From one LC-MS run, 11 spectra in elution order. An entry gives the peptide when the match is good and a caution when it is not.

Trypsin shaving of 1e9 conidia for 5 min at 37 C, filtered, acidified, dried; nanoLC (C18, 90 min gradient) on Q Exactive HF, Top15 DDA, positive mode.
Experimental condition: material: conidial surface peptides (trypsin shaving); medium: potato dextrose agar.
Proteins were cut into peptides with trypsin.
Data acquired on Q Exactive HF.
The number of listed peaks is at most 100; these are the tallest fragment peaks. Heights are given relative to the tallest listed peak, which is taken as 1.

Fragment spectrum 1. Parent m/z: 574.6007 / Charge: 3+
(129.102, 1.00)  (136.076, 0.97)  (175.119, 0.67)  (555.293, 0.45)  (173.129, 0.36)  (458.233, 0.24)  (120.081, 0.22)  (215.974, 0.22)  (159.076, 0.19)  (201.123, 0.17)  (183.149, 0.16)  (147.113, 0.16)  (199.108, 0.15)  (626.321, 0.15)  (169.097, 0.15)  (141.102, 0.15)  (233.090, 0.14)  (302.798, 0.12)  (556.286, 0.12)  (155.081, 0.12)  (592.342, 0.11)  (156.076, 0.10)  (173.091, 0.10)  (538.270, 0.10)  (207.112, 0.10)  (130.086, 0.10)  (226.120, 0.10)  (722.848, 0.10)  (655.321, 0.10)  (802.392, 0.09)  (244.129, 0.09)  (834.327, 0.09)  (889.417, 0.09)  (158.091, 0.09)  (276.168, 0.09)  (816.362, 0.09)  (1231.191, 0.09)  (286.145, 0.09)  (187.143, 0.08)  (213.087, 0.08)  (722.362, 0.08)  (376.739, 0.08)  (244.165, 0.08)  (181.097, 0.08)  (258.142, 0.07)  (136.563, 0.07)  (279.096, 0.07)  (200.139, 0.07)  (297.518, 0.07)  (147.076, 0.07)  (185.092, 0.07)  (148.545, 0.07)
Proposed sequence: YDPGRDTYQAPPADR
Confidence in the match: 90%
Theoretical neutral mass: 1720.7805 Da
Matched intensity: 34%
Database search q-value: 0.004
Observed mass: 1720.780 Da
Termini: one end was not made by the enzyme
Order taken from the database: Y1-D2, P3-Q9, A13-D14
Interpreted peaks: 136.076 immonium Y, 175.119 y1, 555.293 y5, 458.233 y4, 626.321 y6, 538.270 y5-NH3, 158.091 y1-NH3, 722.362 y13^2+, 181.097 y3^2+, 279.096 b2

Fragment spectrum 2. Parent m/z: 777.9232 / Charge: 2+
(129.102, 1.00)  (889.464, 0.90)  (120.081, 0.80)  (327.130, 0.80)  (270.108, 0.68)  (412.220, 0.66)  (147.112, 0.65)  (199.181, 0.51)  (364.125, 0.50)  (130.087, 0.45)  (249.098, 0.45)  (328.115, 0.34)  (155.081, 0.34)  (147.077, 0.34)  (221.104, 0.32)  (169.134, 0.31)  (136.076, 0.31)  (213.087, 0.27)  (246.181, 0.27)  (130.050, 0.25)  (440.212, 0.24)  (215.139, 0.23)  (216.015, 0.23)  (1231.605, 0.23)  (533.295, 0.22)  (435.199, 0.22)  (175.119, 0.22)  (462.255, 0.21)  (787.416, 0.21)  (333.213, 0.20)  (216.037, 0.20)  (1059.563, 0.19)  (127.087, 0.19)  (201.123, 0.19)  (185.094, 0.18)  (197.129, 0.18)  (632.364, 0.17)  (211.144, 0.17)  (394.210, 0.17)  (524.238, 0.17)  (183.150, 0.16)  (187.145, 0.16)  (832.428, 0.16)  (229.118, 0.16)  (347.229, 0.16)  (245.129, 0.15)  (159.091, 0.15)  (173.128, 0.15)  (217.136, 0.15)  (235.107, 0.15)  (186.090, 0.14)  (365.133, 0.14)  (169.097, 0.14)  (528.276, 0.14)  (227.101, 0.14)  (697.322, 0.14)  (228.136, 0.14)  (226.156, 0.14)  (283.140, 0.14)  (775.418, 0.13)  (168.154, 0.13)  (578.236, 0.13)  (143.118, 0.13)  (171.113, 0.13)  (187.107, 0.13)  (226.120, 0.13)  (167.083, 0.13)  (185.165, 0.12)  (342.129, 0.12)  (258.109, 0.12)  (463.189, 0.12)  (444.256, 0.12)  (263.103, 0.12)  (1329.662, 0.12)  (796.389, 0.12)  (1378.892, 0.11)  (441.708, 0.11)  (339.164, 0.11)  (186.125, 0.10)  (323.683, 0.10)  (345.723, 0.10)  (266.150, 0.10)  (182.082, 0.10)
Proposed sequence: LIPGDGIGAEVAESVK
Confidence in the match: 99%
Theoretical neutral mass: 1553.8301 Da
Matched intensity: 36%
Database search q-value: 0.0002
Observed mass: 1553.832 Da
Termini: one end was not made by the enzyme
Order taken from the database: L1-P3, G4-D5, G6-I7, A9-E10
Interpreted peaks: 129.102 y1-H2O, 889.464 y9, 327.130 PGDG internal, 270.108 PGD internal, 147.112 y1, 199.181 a2, 130.087 y1-NH3, 246.181 y2, 440.212 PGDGI internal, 1231.605 y13, 533.295 y5, 462.255 y4, 333.213 y3, 1059.563 y11, 632.364 y6, 832.428 y8, 228.136 GIG internal, 258.109 GAE internal

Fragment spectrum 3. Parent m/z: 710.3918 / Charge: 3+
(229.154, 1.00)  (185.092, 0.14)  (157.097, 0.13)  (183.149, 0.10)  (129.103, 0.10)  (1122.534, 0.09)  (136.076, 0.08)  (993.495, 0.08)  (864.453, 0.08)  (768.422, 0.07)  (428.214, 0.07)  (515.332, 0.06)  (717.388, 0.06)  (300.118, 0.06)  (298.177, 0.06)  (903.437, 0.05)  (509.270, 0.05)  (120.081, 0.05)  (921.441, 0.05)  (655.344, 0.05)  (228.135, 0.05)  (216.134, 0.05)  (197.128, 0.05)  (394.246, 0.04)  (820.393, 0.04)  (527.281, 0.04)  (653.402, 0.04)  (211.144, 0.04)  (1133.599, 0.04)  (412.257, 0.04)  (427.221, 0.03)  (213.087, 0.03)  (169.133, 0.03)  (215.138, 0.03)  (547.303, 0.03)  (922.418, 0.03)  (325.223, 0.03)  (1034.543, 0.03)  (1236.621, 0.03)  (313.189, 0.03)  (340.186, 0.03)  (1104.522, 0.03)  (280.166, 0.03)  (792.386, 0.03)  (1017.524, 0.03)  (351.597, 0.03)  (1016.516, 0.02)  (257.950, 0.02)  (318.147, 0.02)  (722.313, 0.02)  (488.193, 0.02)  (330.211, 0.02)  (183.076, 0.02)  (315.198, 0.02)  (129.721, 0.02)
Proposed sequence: DPSKVQIPVVGGHSGETIVPL
Confidence in the match: 90%
Theoretical neutral mass: 2128.1528 Da
Matched intensity: 60%
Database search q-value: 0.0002
Observed mass: 2128.154 Da
Termini: one end was not made by the enzyme
Order taken from the database: D1-P2, P8-V19, P20-L21
Interpreted peaks: 229.154 y2, 185.092 a2, 157.097 VG internal, 129.103 VG-CO internal, 768.422 b7, 428.214 b4, 300.118 b3, 509.270 b5-H2O, 655.344 b6, 228.135 VQ internal, 216.134 SK internal, 197.128 PV internal, 527.281 b5, 653.402 PSKVQI internal, 211.144 y2-H2O, 412.257 PSKV internal, 213.087 b2, 169.133 PV-CO internal, 215.138 TI internal, 313.189 PSK internal

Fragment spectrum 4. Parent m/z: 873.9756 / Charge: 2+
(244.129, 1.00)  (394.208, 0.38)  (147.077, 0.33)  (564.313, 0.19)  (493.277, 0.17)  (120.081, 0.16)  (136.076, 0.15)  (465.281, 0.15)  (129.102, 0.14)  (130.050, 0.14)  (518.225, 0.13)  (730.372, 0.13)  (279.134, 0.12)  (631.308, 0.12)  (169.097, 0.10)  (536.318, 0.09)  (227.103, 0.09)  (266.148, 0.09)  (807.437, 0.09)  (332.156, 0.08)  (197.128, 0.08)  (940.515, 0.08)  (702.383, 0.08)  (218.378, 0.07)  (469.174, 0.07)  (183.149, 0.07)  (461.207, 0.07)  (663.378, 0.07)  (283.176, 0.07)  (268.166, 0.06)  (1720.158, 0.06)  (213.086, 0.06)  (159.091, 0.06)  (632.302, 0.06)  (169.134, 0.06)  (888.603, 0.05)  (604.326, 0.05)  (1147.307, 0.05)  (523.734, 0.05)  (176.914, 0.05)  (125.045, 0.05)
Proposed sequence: VPAYEGIPIPPAQVAPQ
Confidence in the match: 90%
Theoretical neutral mass: 1745.9352 Da
Matched intensity: 67%
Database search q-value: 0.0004
Observed mass: 1745.937 Da
Termini: one end was not made by the enzyme
Order taken from the database: V1-P2, Y4-I7, P8-I9, P10-A15
Interpreted peaks: 244.129 y2, 394.208 PPAQ internal, 147.077 y1, 564.313 PPAQVA internal, 493.277 PPAQV internal, 136.076 immonium Y, 130.050 y1-NH3, 518.225 PAYEG internal, 730.372 b7, 631.308 PAYEGI internal, 169.097 PA internal, 227.103 y2-NH3, 266.148 PPA internal, 807.437 y8, 197.128 b2, 940.515 b9, 702.383 a7, 268.166 b3, 169.134 a2

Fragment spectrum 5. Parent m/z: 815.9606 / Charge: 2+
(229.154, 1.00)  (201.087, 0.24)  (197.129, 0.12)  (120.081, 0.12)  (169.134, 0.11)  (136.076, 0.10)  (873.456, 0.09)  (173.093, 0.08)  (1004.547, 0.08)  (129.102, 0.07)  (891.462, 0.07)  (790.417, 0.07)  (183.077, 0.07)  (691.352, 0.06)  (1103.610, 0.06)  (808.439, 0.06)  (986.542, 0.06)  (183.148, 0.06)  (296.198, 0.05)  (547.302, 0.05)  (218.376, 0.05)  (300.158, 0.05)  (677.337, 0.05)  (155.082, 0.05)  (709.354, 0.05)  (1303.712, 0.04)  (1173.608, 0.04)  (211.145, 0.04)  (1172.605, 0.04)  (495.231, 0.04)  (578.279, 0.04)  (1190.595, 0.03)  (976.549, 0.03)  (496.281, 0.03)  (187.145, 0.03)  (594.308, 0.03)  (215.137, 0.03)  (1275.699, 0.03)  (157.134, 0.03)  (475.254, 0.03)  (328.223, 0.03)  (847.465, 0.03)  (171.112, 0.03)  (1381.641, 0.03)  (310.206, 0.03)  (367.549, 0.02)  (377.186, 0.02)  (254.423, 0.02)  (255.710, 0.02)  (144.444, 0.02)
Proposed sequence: EAVPVVGGHSGVTIVPL
Confidence in the match: 70%
Observed mass: 1629.907 Da
Interpreted peaks: 229.154 y2, 201.087 b2, 197.129 VP internal, 169.134 VP-CO internal, 173.093 a2, 183.077 b2-H2O, 296.198 VPV internal, 547.302 PVVGGH internal, 300.158 b3, 1303.712 b14, 1173.608 b13-H2O M+1, 211.145 y2-H2O, 1172.605 b13-H2O, 1190.595 b13, 496.281 b5, 187.145 TI-CO internal, 215.137 TI internal, 1275.699 a14, 328.223 y3, 171.112 AV internal

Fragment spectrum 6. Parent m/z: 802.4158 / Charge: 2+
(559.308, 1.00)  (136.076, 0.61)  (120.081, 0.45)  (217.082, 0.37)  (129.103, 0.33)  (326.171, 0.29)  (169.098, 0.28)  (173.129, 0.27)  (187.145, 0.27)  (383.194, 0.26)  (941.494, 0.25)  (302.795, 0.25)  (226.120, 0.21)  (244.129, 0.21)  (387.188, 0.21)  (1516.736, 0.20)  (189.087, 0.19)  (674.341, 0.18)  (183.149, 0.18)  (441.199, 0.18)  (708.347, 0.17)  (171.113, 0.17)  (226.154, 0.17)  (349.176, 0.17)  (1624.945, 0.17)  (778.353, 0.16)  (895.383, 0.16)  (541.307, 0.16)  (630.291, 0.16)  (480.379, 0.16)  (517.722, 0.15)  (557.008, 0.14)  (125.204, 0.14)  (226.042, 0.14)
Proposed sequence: SELGIYPAVDPLDSK
Confidence in the match: 90%
Theoretical neutral mass: 1602.8141 Da
Matched intensity: 48%
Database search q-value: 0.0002
Observed mass: 1602.817 Da
Termini: one end was not made by the enzyme
Order taken from the database: S1-E2, L3-G4, I5-Y6, P7-V9, P11-L12, D13-K15
Interpreted peaks: 559.308 y5, 136.076 immonium Y, 217.082 b2, 129.103 y1-H2O, 326.171 DPL internal, 383.194 PAVD internal, 941.494 y9, 387.188 b4, 189.087 a2, 674.341 y6, 441.199 DPLD internal, 349.176 y3

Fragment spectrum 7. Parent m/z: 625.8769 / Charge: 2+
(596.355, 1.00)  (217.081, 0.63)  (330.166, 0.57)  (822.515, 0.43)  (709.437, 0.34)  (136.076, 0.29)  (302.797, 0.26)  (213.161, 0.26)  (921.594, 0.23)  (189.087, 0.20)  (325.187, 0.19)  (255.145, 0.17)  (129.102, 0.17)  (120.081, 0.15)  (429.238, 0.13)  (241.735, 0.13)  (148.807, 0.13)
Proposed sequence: SEIVLIPAGVPR
Confidence in the match: 90%
Theoretical neutral mass: 1249.7394 Da
Matched intensity: 79%
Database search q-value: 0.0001
Observed mass: 1249.739 Da
Termini: one end was not made by the enzyme
Order taken from the database: S1-E2, P7-R12
Interpreted peaks: 596.355 y6, 217.081 b2, 330.166 b3, 822.515 y8, 709.437 y7, 213.161 IV internal, 921.594 y9, 189.087 a2, 325.187 PAGV internal, 255.145 y2-NH3, 429.238 b4

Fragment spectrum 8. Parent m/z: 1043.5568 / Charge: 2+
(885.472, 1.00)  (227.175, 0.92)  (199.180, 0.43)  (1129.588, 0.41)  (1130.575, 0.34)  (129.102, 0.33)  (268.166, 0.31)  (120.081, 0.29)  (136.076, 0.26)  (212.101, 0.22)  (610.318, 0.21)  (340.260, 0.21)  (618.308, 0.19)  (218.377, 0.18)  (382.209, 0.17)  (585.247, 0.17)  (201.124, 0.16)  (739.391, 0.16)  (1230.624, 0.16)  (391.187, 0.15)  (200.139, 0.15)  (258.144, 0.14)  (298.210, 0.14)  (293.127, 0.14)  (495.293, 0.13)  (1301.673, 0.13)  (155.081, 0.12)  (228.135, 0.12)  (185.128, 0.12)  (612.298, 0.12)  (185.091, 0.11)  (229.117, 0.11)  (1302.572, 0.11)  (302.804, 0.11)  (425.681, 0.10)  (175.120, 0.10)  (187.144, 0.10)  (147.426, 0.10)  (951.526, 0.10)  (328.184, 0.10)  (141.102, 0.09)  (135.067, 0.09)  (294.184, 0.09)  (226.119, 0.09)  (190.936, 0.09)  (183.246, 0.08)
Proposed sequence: ILIATGSEATPFPGLNIDEK
Confidence in the match: 90%
Theoretical neutral mass: 2085.0994 Da
Matched intensity: 67%
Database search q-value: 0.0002
Observed mass: 2085.099 Da
Termini: one end was not made by the enzyme
Order taken from the database: A4-E8, P11-F12, P13-L15, N16-I17, D18-K20
Interpreted peaks: 885.472 y8, 227.175 b2, 199.180 a2, 1129.588 y10, 129.102 y1-H2O, 268.166 PGL internal, 120.081 immonium F, 610.318 PGLNID internal, 340.260 b3, 618.308 y5, 382.209 PGLN internal, 201.124 ID-CO internal, 1230.624 y11, 391.187 y3, 200.139 LN-CO internal, 258.144 y2-H2O, 298.210 LIA internal, 495.293 PGLNI internal, 1301.673 y12, 155.081 PG internal, 228.135 LN internal, 185.128 IA internal, 229.117 ID internal

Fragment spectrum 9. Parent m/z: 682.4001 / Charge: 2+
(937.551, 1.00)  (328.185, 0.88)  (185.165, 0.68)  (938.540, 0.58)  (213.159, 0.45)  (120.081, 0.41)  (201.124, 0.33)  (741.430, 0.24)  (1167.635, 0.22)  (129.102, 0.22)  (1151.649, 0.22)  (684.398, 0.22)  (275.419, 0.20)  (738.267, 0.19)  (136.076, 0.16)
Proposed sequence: IVDVPVGPELLGR
Confidence in the match: 90%
Theoretical neutral mass: 1362.7871 Da
Matched intensity: 61%
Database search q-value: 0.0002
Observed mass: 1362.786 Da
Termini: one end was not made by the enzyme
Order taken from the database: I1-V2, P5-V6, P8-R13
Interpreted peaks: 937.551 y9, 328.185 b3, 185.165 a2, 213.159 b2, 741.430 y7, 1151.649 y11, 684.398 y6

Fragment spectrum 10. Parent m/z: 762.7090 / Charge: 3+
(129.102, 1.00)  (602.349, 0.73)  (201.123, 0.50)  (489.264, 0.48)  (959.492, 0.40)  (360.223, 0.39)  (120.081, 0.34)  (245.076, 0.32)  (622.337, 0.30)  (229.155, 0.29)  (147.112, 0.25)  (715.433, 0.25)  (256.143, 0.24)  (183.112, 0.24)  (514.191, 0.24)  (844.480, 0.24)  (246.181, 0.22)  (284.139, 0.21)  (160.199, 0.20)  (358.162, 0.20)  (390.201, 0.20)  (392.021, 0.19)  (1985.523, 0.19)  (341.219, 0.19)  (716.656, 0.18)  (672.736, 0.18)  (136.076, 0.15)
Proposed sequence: EVKPWDDETNLDELLENVK
Confidence in the match: 90%
Theoretical neutral mass: 2285.1063 Da
Matched intensity: 70%
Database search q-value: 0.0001
Observed mass: 2285.105 Da
Termini: one end was not made by the enzyme
Order taken from the database: E1-D12
Interpreted peaks: 129.102 y1-H2O, 602.349 y5, 201.123 a2, 489.264 y4, 360.223 y3, 245.076 DE internal, 622.337 b5-H2O, 229.155 y2-NH3, 147.112 y1, 715.433 y6, 256.143 PW-CO internal, 514.191 PWDD internal, 844.480 y7, 246.181 y2, 284.139 PW internal, 358.162 LDE internal

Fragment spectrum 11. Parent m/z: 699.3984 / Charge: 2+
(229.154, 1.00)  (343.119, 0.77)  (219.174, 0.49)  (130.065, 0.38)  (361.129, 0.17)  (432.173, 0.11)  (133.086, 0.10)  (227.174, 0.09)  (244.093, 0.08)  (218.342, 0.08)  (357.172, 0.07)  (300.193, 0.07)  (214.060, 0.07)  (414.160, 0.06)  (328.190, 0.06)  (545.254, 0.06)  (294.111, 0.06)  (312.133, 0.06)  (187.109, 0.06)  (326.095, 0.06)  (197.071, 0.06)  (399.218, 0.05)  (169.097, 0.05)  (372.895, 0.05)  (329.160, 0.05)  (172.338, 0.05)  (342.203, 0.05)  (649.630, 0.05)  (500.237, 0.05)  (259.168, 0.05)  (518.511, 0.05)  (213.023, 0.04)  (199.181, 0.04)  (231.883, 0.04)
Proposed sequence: STNEILLLDVAPL
Confidence in the match: 75%
Observed mass: 1396.782 Da
Interpreted peaks: 229.154 y2, 432.173 b4, 300.193 y3, 414.160 b4-H2O, 545.254 b5, 342.203 LLD internal